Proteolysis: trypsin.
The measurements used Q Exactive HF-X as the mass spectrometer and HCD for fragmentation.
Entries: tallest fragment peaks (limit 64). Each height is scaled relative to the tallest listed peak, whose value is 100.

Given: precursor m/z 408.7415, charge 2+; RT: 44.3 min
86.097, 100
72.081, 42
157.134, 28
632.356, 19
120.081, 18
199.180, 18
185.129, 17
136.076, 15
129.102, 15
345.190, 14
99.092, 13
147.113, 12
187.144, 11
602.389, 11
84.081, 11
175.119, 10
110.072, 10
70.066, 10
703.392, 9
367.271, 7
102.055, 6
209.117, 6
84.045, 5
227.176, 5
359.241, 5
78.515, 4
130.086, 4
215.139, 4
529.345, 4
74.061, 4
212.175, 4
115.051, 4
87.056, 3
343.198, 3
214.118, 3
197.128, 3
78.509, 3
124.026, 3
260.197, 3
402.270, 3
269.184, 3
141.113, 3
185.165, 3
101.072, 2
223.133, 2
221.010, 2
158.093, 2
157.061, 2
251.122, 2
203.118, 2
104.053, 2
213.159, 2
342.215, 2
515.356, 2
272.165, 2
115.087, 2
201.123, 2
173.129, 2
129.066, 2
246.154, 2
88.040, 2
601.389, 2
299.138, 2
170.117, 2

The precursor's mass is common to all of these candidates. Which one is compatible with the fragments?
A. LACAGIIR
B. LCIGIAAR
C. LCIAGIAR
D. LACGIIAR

D
b and y ions matched: 5 for A, 3 for B, 4 for C and 7 for D.

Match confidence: very high
Fragment annotation: {"imm L/I": 86.097, "a2+": 157.134, "y1-NH3+": 158.093, "y1+": 175.119, "b2+": 185.129, "y2+": 246.154, "y3-NH3+": 342.215, "y3+": 359.241, "y5+": 529.345, "y6+": 632.356, "y7+": 703.392}